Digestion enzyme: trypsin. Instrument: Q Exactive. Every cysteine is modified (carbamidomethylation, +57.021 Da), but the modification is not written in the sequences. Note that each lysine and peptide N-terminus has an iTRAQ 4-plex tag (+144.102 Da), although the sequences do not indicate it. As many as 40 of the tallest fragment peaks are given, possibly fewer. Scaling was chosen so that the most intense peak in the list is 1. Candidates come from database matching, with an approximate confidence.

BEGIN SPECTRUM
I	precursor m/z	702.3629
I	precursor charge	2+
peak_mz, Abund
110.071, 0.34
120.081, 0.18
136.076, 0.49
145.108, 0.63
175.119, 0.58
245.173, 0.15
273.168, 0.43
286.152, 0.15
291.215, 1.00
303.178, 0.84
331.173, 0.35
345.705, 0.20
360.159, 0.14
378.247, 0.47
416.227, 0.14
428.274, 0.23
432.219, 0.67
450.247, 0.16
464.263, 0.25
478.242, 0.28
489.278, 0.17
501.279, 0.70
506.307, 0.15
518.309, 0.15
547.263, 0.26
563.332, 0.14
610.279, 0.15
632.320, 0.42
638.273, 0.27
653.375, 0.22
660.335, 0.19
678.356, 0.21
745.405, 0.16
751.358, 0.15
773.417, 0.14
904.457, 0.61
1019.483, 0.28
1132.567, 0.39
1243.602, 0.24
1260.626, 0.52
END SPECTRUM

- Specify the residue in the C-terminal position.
  Lysine, i.e. K.

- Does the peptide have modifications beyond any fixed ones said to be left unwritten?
  No.

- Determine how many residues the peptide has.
  A total of 9 residues.

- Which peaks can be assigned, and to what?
  y1 (291.22), y2 (378.25), y3 (506.31), y4 (653.38), b2 (331.17), b3 (478.24), b4 (638.27), b5 (751.36), y3-NH3 (489.28), a2 (303.18), a3 (450.25), a4 (610.28), imm. F (120.08), tag ion (145.11)

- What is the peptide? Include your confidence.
  GEFCLFQSK, very high